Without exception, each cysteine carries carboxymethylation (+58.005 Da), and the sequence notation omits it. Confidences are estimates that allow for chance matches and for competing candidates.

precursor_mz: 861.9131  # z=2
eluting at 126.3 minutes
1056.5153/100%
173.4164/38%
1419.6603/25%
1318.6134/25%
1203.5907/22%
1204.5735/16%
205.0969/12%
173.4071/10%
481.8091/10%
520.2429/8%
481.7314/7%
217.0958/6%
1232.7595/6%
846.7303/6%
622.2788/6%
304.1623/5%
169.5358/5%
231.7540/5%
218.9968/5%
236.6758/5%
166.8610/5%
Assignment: FGVTDFPSCYLLFR (confidence 90%)
Modified residues: only the fixed ones | Chemical formula: C82H115N17O22S | Mass error: -0.4 ppm | Intensity explained: 60% | Protein: Sulfhydryl oxidase 1 (QSOX1, O00391) | Protein positions: 229-242 | Organism: Homo sapiens
Explained peaks:
b2 205.0969
b3 304.1623
b5 520.2429
y8 1056.5153
y9 1203.5907
y10 1318.6134
y11 1419.6603

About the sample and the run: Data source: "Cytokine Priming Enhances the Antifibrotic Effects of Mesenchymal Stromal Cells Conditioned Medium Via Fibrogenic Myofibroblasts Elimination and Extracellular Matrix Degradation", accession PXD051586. The specimen is from Homo sapiens. Sample conditions: strain: adipose-derived mesenchymal stromal cells; material: conditioned medium; treatment: none (resting); extract: proteins retained on 3 kDa filter. Protein digestion was performed with trypsin. The peptides were measured on Orbitrap Fusion.